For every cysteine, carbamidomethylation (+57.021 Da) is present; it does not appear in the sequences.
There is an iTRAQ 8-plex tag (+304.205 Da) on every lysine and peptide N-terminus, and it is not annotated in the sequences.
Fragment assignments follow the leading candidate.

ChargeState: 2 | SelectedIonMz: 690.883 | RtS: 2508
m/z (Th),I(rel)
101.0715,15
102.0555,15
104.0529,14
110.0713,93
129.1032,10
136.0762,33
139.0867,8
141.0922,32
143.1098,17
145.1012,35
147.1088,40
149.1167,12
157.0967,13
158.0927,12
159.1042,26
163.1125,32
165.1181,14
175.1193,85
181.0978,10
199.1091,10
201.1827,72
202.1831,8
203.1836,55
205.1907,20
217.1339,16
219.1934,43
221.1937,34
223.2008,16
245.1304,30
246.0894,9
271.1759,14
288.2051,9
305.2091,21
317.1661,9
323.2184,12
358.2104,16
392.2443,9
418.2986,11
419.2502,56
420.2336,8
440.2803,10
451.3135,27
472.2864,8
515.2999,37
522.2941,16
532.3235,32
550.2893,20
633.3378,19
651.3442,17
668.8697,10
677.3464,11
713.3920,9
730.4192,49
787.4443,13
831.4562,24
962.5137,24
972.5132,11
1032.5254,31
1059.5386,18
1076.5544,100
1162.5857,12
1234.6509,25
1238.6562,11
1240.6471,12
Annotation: 104.0529 [imm(M)], 158.0927 [y1-NH3], 175.1193 [y1], 271.1759 [y2-NH3], 288.2051 [y2], 358.2104 [internal-PFL], 419.2502 [b1], 515.2999 [y4-NH3], 522.2941 [a2], 532.3235 [y4], 550.2893 [b2], 633.3378 [b3-H2O], 651.3442 [b3], 713.3920 [y6-NH3], 730.4192 [y6], 831.4562 [y7], 962.5137 [y8], 1076.5544 [b7-NH3]
Interpretation: NMTPTPFLR
Conf.: very strong
Mods: only the fixed ones | Bond coverage: 6 of 8 | Observed mass: 1379.751 Da

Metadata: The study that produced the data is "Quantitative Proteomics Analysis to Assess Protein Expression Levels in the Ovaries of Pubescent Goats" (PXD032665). Organism(s): Capra hircus. Recorded for this sample: strain: Anhui white goat; material: ovary; itraq mix: prepubertal and pubertal ovaries. Cleaved with trypsin. The peptides were measured on Q Exactive HF.